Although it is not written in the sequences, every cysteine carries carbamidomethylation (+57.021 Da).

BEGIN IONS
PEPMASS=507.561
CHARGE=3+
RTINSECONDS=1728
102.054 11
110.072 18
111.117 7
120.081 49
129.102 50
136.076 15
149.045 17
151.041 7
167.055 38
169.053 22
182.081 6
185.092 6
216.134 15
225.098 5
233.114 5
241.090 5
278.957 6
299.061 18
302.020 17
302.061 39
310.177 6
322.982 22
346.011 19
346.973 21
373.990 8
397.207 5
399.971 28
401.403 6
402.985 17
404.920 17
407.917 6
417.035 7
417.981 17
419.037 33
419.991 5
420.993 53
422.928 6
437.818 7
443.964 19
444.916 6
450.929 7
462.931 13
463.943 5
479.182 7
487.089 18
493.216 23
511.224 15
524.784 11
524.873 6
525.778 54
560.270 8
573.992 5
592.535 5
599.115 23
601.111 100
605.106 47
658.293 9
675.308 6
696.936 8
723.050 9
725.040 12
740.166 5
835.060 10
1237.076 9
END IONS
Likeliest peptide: HSQGTFTSDYSKY (secure)
Elemental formula: C67H93N17O24
Intensity explained: 15%
Organism: Mus musculus
Stretches of unproven order: H1-S2, Q3-T5, T7-D9
Matched peaks: {"y1": 182.081, "y2": 310.177, "y3": 397.207, "y4": 560.270, "b2": 225.098, "b5": 511.224, "b6": 658.293, "b5-H2O": 493.216, "imm. H": 110.072, "imm. F": 120.081, "imm. Y": 136.076}

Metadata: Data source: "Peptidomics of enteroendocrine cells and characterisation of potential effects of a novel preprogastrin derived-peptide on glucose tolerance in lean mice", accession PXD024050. Sample source (organism): Mus musculus. Which protease was used? None; the peptides were measured undigested. The spectra were recorded on Q Exactive.